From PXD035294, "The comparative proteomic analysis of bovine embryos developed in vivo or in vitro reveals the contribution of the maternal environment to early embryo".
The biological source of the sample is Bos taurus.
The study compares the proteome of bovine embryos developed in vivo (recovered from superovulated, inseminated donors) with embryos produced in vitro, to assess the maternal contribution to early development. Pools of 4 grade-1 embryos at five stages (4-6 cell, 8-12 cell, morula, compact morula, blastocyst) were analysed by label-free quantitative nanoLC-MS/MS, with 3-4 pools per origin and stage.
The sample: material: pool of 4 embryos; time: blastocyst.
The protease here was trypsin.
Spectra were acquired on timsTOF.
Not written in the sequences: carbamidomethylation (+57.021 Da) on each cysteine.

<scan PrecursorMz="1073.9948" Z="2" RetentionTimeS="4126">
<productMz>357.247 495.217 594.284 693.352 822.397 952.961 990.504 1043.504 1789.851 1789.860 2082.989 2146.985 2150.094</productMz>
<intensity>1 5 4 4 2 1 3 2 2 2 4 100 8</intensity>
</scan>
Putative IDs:
- DELHVVEAEAM(+15.99)NYEGSPIK - 90%
Modifications: oxidation on M11 | Elemental formula: C92H143N23O34S | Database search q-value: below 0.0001 | Measured neutral mass: 2145.975 Da
Peaks accounted for: y3+ at 357.247 | b4+ at 495.217 | b5+ at 594.284 | b6+ at 693.352 | b7+ at 822.397 | y16+ at 1789.851 | precursor+ at 2146.985